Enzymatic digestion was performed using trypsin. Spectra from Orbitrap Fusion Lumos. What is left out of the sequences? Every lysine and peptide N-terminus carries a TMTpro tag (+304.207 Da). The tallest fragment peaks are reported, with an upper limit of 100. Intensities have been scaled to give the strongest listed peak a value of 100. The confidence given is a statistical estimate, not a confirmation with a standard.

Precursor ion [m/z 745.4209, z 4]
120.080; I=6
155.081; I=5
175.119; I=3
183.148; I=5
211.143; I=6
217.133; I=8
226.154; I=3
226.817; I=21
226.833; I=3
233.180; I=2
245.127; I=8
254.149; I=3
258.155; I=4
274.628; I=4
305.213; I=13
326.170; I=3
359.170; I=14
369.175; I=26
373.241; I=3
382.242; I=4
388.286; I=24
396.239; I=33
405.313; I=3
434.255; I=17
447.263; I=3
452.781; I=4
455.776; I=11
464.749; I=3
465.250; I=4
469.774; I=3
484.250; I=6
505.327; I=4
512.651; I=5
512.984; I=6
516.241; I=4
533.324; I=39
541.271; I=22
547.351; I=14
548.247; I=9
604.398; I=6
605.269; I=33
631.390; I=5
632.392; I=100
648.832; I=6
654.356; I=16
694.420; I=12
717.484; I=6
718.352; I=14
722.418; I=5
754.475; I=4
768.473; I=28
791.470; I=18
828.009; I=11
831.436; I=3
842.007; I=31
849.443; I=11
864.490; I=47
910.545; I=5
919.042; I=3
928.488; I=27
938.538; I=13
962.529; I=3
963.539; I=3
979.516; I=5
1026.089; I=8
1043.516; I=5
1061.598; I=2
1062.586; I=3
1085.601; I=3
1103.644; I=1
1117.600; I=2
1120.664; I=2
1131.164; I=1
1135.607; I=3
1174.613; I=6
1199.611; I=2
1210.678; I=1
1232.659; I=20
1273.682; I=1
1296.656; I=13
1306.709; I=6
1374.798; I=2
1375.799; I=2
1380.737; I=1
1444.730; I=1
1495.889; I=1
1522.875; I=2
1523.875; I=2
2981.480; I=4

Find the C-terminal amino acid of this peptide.
Residue: arginine (R).

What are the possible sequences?
EVVLPFNKFPGVDPLLGPEM[Oxidation]R (confident)

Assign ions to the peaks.
- 632.392: b3
- 864.490: y8-CH4SO
- 533.324: b2
- 605.269: y5
- 842.007: b9++
- 768.473: b8++
- 928.488: y8
- 369.175: PGVD internal
- 541.271: y5-CH4SO
- 1232.659: y12-CH4SO
- 791.470: PFNK internal
- 434.255: b1
- 654.356: y6-CH4SO
- 718.352: y6
- 547.351: NK internal
- 359.170: PFN internal
- 1296.656: y12
- 305.213: intact tag
- 938.538: PFNKF internal
- 694.420: FNK internal
- 548.247: y4
- 1026.089: b13++
- 217.133: PF-CO internal
- 245.127: PF internal
- 484.250: y4-CH4SO
- 211.143: LP internal
- 604.398: a3
- 648.832: y12++
- 120.080: imm F
- 979.516: y9-CH4SO
- 155.081: PG internal
- 183.148: LP-CO internal
- 1043.516: y9
- 505.327: a2
- 258.155: y2-CH4SO
- 465.250: y8++ M+1
- 274.628: y4++
- 464.749: y8++
- 326.170: DPL internal
- 254.149: PGV internal
- 919.042: b11++
- 1135.607: y11-CH4SO
- 831.436: y7
- 1085.601: y17-CH4SO++
- 175.119: y1
- 1117.600: y17++
- 1199.611: y11
- 1103.644: b7
- 1131.164: b15++